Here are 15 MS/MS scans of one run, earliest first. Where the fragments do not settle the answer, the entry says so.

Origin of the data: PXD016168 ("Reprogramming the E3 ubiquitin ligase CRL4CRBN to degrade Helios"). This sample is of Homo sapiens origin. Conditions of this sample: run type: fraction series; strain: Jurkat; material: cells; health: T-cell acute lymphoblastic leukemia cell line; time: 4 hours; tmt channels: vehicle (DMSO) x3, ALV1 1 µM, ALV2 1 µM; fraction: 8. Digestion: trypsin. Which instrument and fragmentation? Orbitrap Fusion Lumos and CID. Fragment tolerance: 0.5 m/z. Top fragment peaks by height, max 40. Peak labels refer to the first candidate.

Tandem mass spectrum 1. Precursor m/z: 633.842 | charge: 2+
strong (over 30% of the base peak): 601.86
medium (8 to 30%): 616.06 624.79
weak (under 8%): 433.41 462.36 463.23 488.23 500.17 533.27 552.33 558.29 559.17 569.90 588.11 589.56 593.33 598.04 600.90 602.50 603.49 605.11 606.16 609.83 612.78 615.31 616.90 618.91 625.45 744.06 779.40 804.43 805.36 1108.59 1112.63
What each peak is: 488.23 = b2 +(+229.16)-EE, 624.79 = prec-18^2
Proposed peptide: (+229.16)-EEM(+15.99)QAGK(+229.16)
Estimated confidence: probable, 90%
Not ruled out: -
Bonds covered: 1 of 6 | Protein's organism: Homo sapiens | Order taken from the database: E1-E2, M3-K7

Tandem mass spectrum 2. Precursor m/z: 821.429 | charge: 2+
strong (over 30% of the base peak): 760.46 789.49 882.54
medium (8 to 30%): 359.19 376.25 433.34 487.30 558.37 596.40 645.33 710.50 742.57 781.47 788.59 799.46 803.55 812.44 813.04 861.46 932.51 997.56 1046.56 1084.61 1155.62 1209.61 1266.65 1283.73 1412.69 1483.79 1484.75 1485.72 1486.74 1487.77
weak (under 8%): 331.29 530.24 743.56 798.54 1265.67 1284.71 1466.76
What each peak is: 376.25 = y1 +K(+229.16), 433.34 = y2 +G, 596.40 = y3 +Y, 710.50 = y4 +N, 781.47 = y5 +A, 882.54 = y6 +T, 997.56 = y7 +D, 1084.61 = y8 +S, 1155.62 = y9 +A, 1283.73 = y10 +Q, 359.19 = b1 +(+229.16)-E, 487.30 = b2 +Q, 558.37 = b3 +A, 645.33 = b4 +S, 760.46 = b5 +D, 861.46 = b6 +T, 932.51 = b7 +A, 1046.56 = b8 +N, 1209.61 = b9 +Y, 1266.65 = b10 +G, 1265.67 = y10-18, 331.29 = a1, 530.24 = a3, 812.44 = prec-18^2, 1284.71 = y10 iso1
Proposed peptide: (+229.16)-EQASDTANYGK(+229.16)
Estimated confidence: confident, 99%
Not ruled out: -
Bonds covered: 10 of 10 | Protein's organism: Homo sapiens | Order taken from the database: none

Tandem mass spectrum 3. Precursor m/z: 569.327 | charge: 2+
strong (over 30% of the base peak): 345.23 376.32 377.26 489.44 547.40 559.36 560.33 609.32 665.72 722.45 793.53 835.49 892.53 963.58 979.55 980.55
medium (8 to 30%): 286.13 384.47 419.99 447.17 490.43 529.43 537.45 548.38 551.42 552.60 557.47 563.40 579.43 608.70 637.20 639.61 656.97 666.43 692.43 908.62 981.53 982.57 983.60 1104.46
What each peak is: 579.43 = y5, 692.43 = y6 +L, 793.53 = y7 +T, 345.23 = b1 +(+229.16)-D, 559.36 = b3 +TL, 722.45 = b4 +Y, 835.49 = b5 +I, 892.53 = b6 +G, 963.58 = b7 +A, 286.13 = y3-17, 560.33 = prec-18^2
Proposed peptide: (+229.16)-DTLYIGAR
Estimated confidence: probable, 95%
Not ruled out: (+229.16)-DTLYIAGR (unlikely, 5%)
Another sequence also explains some of the peaks.
Bonds covered: 7 of 7 | Protein's organism: Homo sapiens | Order taken from the database: none

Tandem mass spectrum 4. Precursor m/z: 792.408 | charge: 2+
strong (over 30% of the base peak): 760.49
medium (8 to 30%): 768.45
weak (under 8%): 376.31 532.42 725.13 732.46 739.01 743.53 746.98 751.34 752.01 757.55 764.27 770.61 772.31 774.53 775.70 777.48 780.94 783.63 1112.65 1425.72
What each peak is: 760.49 = y7, 783.63 = prec-18^2
Proposed peptide: (+229.16)-NM(+15.99)GYLNSSPLSR
Estimated confidence: possible, 60%
Not ruled out: -

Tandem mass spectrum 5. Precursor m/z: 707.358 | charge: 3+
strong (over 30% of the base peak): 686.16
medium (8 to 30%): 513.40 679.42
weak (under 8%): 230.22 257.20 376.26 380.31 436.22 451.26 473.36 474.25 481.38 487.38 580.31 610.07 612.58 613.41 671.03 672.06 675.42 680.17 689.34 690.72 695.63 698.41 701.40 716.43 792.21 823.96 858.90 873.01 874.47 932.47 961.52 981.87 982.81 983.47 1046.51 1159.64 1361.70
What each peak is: 376.26 = y1 +K(+229.16), 513.40 = y2 +H, 612.58 = y3 +V, 380.31 = y4^2 +M(+15.99), 874.47 = y5 +D, 961.52 = y6 +S, 823.96 = y12^2, 474.25 = b2 +(+229.16)-ED, 716.43 = b4 +LE, 932.47 = b6 +SE, 1046.51 = b7 +N, 1159.64 = b8 +L, 580.31 = b8^2, 1361.70 = b10 +SD, 698.41 = b4-18, 701.40 = prec-18^3
Proposed peptide: (+229.16)-EDLESENLSDM(+15.99)VHK(+229.16)
Estimated confidence: confident, 99%
Not ruled out: -
Bonds covered: 10 of 13 | Protein's organism: Homo sapiens | Order taken from the database: E1-D2, L3-E4, S5-E6

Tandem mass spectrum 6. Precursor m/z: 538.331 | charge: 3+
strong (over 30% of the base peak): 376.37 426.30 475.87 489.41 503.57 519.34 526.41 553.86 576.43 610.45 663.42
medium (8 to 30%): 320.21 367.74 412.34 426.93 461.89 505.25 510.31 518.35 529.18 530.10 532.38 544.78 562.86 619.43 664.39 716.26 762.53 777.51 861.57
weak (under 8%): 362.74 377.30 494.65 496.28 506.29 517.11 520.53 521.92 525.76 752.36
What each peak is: 376.37 = y1 +K(+229.16), 489.41 = y2 +L, 576.43 = y3 +S, 663.42 = y4 +S, 762.53 = y5 +V, 861.57 = y6 +V, 320.21 = b4^2, 752.36 = b5 +I, 426.30 = b6^2 +V, 475.87 = b7^2 +V, 519.34 = b8^2 +S, 562.86 = b9^2 +S, 367.74 = b5-18^2, 510.31 = b8-18^2, 553.86 = b9-18^2, 610.45 = b10-18^2, 619.43 = b10^2 or y10-18^2, 532.38 = prec-18^3, 377.30 = y1 iso1, 664.39 = y4 iso1
Proposed peptide: (+229.16)-QGHSIVVSSLK(+229.16)
Estimated confidence: confident, 99%
Not ruled out: -
Bonds covered: 7 of 10 | Protein's organism: Homo sapiens | Order taken from the database: Q1-S4

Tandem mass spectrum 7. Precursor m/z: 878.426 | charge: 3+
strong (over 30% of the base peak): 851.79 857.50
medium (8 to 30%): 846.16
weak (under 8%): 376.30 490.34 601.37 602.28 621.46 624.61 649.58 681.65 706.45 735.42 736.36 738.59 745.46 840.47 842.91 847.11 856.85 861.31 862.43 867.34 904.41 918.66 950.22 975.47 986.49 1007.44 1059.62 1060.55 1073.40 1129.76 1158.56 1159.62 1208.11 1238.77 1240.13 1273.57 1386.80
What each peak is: 621.46 = y3 +MNK(+229.16), 735.42 = y4 +N, 986.49 = y6 +NH, 738.59 = y10^2, 851.79 = y12^2 +QV, 1059.62 = b7, 736.36 = y4 iso1
Proposed peptide: (+229.16)-LEESGWQVNNNM(+15.99)NHNMNK(+229.16)
Estimated confidence: confident, 99%
Not ruled out: -
Bonds covered: 6 of 17 | Protein's organism: Homo sapiens | Order taken from the database: L1-W6, N9-M12, N13-H14, M16-K18

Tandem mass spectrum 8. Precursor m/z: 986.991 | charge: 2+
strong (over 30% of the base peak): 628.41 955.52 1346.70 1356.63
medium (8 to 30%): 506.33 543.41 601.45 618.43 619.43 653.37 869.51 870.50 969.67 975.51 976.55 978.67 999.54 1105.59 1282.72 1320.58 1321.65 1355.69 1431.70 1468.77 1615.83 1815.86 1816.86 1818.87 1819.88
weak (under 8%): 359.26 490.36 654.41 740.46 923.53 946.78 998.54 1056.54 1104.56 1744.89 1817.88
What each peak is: 490.36 = y3 +GGK(+229.16), 618.43 = y4 +Q, 975.51 = y8, 1104.56 = y9 +E, 1320.58 = y11 +SE, 506.33 = b2 +(+229.16)-EF, 653.37 = b3 +F, 740.46 = b4 +S, 869.51 = b5 +E, 998.54 = b6 +E, 1355.69 = b10, 601.45 = y4-17, 619.43 = y4 iso1
Proposed peptide: (+229.16)-EFFSEEGGQDQGGK(+229.16)
Estimated confidence: confident, 99%
Not ruled out: -
Bonds covered: 7 of 13 | Protein's organism: Homo sapiens | Order taken from the database: E1-F2, G7-D10, G12-K14

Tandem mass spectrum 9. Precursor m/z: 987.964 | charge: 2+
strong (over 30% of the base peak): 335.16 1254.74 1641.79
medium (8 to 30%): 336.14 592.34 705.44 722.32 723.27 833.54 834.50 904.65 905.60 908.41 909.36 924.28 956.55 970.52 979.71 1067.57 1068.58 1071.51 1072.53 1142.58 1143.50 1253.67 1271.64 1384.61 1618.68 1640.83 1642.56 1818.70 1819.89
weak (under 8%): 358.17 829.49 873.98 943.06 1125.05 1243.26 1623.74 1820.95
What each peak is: 335.16 = y2 +C(+57.02)R, 722.32 = y7, 908.41 = y9 +GE, 1071.51 = y10 +Y, 1142.58 = y11 +A, 358.17 = b1 +(+229.16)-Q, 592.34 = b3 +SF, 705.44 = b4 +L, 833.54 = b5 +Q, 904.65 = b6 +A, 1067.57 = b7 +Y, 1253.67 = b9 +GE, 1640.83 = b14, 1623.74 = b14-17, 723.27 = y7 iso1, 905.60 = b6 iso1
Proposed peptide: (+229.16)-QSFLQAYGEGSGADC(+57.02)R
Estimated confidence: confident, 99%
Not ruled out: -
Bonds covered: 8 of 15 | Protein's organism: Homo sapiens | Order taken from the database: S2-F3, G8-E9, G10-D14, C15-R16

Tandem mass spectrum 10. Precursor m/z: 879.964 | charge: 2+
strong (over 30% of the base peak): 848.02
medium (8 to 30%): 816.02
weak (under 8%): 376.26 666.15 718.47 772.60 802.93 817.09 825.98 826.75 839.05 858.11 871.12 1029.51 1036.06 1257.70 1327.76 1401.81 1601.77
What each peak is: 376.26 = y1 +K(+229.16), 718.47 = y4 +TLQ, 871.12 = prec-18^2
Proposed peptide: (+229.16)-EM(+15.99)M(+15.99)TTWTLQK(+229.16)
Estimated confidence: possible, 60%
Not ruled out: -

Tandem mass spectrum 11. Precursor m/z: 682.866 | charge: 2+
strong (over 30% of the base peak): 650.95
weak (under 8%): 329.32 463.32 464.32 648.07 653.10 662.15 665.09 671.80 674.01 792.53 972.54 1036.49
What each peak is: 674.01 = prec-18^2
Proposed peptide: (+229.16)-VYM(+15.99)YQLFR
Estimated confidence: possible, 60%
Not ruled out: -

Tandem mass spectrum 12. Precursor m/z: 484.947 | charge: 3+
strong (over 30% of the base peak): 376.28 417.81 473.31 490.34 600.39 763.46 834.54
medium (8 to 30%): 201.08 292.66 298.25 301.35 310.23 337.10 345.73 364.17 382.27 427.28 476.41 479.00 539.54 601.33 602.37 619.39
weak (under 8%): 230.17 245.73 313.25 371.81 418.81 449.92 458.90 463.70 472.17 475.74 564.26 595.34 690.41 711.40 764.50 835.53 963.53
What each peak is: 376.28 = y1 +K(+229.16), 490.34 = y2 +N, 245.73 = y2^2, 619.39 = y3 +E, 310.23 = y3^2, 690.41 = y4 +A, 345.73 = y4^2, 427.28 = y5^2 +Y, 600.39 = b3 +(+229.16)-WLA, 763.46 = b4 +Y, 382.27 = b4^2, 834.54 = b5 +A, 417.81 = b5^2, 963.53 = b6 +E, 539.54 = b7^2 +N, 602.37 = y3-17, 473.31 = b6-18^2 or y2-17, 479.00 = prec-18^3, 764.50 = b4 iso1, 835.53 = b5 iso1
Proposed peptide: (+229.16)-WLAYAENK(+229.16)
Estimated confidence: confident, 99%
Not ruled out: -
Bonds covered: 5 of 7 | Protein's organism: Homo sapiens | Order taken from the database: W1-A3

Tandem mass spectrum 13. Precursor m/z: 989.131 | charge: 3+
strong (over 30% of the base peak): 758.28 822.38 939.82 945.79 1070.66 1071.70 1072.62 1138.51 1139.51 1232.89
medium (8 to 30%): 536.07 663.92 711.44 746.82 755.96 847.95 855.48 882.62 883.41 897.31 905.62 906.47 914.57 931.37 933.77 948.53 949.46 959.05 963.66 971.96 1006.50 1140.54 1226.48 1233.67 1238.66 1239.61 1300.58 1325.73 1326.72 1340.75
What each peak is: 1138.51 = y10, 711.44 = b5, 855.48 = b7 +GS, 1070.66 = b10 +SGA, 536.07 = b10^2, 1238.66 = b12 +PA, 1325.73 = b13 +S, 905.62 = b18-18^2, 914.57 = b18^2 or a8, 1326.72 = b13 iso1
Proposed peptide: (+229.16)-LLSPAGSSGAPASPAC(+57.02)SSPPSSEFM(+15.99)DVN
Estimated confidence: possible, 60%
Not ruled out: -

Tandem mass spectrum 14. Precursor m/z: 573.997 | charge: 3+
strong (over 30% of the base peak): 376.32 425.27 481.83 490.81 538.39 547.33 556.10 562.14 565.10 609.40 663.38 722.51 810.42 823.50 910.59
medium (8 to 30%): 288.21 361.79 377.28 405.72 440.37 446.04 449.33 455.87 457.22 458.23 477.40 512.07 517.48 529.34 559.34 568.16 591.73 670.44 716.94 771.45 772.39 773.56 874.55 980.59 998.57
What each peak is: 288.21 = y2 +LR, 425.27 = y3 +H, 538.39 = y4 +L, 609.40 = y5 +A, 722.51 = y6 +L, 361.79 = y6^2, 823.50 = y7 +T, 910.59 = y8 +S, 455.87 = y8^2, 529.34 = y9^2 +F, 663.38 = b4, 810.42 = b5 +F, 405.72 = b5^2, 449.33 = b6^2 +S, 998.57 = b7 +T, 556.10 = b8^2 +L, 591.73 = b9^2 +A, 716.94 = b11^2 +LH, 773.56 = b12^2 +L, 440.37 = b6-18^2, 490.81 = b7-18^2, 547.33 = b8-18^2, 568.16 = prec-18^3
Proposed peptide: (+229.16)-AFSQFSTLALHLR
Estimated confidence: confident, 99%
Not ruled out: -
Bonds covered: 9 of 12 | Protein's organism: Homo sapiens | Order taken from the database: A1-Q4

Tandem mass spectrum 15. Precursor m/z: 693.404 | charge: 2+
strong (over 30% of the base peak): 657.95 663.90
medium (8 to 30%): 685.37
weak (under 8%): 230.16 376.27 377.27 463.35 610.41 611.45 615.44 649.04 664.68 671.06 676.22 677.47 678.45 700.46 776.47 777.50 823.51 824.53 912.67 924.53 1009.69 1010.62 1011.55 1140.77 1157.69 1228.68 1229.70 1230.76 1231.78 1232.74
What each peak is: 376.27 = y1 +K(+229.16), 463.35 = y2 +S, 610.41 = y3 +F, 776.47 = b4, 1010.62 = b6 +FS, 685.37 = prec-17^2, 1011.55 = b6 iso1
Proposed peptide: (+229.16)-FWNVFSK(+229.16)
Estimated confidence: probable, 90%
Not ruled out: -
Bonds covered: 3 of 6 | Protein's organism: Homo sapiens | Order taken from the database: F1-V4